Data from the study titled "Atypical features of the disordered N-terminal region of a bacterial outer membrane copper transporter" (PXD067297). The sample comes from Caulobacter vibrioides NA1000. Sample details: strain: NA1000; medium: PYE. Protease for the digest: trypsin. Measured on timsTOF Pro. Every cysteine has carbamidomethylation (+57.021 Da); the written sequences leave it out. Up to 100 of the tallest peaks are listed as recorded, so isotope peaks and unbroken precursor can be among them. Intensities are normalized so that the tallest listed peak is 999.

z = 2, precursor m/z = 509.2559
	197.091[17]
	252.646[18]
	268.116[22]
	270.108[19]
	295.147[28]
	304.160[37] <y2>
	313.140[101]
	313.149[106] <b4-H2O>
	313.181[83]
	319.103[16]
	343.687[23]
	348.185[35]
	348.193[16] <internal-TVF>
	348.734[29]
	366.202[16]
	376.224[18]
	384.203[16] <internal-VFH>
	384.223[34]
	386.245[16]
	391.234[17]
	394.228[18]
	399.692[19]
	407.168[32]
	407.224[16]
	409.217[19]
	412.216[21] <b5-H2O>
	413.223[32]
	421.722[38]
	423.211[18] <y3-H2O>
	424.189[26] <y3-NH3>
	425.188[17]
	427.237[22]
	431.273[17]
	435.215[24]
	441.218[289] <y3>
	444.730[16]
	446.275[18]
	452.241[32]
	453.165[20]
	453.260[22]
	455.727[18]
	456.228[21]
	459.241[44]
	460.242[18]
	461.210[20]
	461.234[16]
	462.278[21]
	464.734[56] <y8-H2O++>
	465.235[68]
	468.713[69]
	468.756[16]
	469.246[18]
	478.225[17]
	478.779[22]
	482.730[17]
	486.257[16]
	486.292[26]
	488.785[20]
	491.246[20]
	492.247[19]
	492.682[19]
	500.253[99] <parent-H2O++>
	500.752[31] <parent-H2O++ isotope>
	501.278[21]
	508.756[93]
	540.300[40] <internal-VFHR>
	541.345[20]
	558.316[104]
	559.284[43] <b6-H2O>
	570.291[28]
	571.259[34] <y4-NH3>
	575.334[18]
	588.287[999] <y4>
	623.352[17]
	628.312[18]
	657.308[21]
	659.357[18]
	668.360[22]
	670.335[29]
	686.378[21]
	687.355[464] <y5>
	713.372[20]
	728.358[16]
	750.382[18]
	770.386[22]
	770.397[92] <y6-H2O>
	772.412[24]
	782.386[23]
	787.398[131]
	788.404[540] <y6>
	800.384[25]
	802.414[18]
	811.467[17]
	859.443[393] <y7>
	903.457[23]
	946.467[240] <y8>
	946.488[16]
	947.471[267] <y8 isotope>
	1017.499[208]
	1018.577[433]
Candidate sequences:
#1 ASATVFHRE: 99%
Mods: none; Chemical formula: C44H68N14O14; Calculated monoisotopic mass: 1016.5039 Da; Bonds covered: 7 of 8; Protein: Vitamin B12 receptor (CCNA_01826, A0A0H3C7I0); Residues: 471-479; Protein's organism: Caulobacter vibrioides; Observed mass: 1016.497 Da; Cleavage: one end was not made by the enzyme